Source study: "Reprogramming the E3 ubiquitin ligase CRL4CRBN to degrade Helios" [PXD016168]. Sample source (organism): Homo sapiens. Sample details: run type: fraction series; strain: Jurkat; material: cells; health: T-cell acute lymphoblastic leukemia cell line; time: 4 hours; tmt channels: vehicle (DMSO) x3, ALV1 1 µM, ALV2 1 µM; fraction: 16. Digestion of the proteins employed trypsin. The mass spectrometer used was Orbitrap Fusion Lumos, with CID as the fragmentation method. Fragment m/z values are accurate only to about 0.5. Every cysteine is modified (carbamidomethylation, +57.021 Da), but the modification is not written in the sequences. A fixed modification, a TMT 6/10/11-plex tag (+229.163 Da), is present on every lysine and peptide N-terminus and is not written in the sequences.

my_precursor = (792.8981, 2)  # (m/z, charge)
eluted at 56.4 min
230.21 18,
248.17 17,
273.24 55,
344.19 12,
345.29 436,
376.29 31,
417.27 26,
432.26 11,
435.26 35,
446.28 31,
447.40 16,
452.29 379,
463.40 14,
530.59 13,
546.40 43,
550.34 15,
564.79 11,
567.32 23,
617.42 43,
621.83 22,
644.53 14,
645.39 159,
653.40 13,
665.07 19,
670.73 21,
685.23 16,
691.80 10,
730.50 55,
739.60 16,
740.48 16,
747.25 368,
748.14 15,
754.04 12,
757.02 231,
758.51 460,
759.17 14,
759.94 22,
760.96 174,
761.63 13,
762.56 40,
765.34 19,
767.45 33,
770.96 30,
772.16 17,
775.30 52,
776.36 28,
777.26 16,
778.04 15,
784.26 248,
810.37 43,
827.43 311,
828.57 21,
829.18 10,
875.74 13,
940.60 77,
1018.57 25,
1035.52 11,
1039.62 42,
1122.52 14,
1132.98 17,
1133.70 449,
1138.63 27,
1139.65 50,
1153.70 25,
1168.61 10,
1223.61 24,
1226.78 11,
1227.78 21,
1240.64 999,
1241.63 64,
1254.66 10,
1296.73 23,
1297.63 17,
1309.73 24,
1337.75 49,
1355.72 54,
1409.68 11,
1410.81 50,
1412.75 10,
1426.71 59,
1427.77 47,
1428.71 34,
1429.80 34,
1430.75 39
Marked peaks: 452.29 y3 +YNR, 567.32 y4 +D, 827.43 y6 +PY, 940.60 y7 +I, 1039.62 y8 +V, 1153.70 y9 +N, 1240.64 y10 +S, 345.29 b1 +N(+0.98), 546.40 b3 +SN, 645.39 b4 +V, 758.51 b5 +I, 1018.57 b7 +PY, 1133.70 b8 +D, 1296.73 b9 +Y, 1410.81 b10 +N, 435.26 y3-NH3, 810.37 y6-NH3, 1223.61 y10-NH3, 617.42 a4, 784.26 precursor-H2O^2, 828.57 y6+i, 1241.63 y10+i, 1297.63 b9+i
Call: N(+0.98)SNVIPYDYNR, probability 0.98
Species: Homo sapiens | Neutral mass: 1583.782 Da